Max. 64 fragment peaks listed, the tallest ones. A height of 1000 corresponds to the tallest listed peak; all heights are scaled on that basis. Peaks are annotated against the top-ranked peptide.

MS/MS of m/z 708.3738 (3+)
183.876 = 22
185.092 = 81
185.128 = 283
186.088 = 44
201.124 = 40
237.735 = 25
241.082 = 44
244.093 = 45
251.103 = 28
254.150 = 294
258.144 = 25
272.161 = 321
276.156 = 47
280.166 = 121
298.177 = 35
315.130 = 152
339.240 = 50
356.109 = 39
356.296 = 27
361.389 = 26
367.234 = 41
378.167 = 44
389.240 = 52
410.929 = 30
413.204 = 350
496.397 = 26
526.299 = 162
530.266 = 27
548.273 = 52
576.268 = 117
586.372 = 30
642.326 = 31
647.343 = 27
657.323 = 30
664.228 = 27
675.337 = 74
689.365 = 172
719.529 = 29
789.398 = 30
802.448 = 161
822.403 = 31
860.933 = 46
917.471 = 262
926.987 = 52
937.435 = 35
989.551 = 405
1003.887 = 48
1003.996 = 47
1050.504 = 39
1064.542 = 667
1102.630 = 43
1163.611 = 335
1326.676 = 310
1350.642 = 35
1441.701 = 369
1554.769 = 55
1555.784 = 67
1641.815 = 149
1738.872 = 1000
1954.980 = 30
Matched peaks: y2 (276.156), y3 (389.240), y4 (526.299), y5 (689.365), y6 (802.448), y7 (917.471), y8 (1064.542), y9 (1163.611), y10 (1326.676), y11 (1441.701), y13 (1641.815), y14 (1738.872), b2 (185.128), b3 (272.161), y2-H2O (258.144), y14-H2O^2 (860.933), b3-H2O (254.150), b4-H2O (367.234), internal PS (185.092), internal SL (201.124), internal SLP-H2O (280.166), internal SLP (298.177), internal DYV (378.167), internal PSLD (413.204), internal PSLDY (576.268), internal PSLDYV (675.337)
Peptide: IASLPSLDYVFDIYHLEK
Conf.: firm
PTMs: none; Theoretical neutral mass: 2122.0987 Da; Mass error: +0.4 ppm; Intensity explained: 76%; Cleavages seen: 14 of 17; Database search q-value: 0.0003; Measured neutral mass: 2122.100 Da; Residues the ladder does not order: I1-A2, S6-L7, E17-K18

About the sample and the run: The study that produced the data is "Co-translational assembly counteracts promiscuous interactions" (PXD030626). The sample analysed here came from Saccharomyces cerevisiae. Experimental condition: material: affinity pull-down eluate. Cleaved with trypsin. The peptides were measured on Orbitrap Fusion Lumos. Peaks come from MaxQuant's processed lists, in which most multiply charged fragments are given as 1+.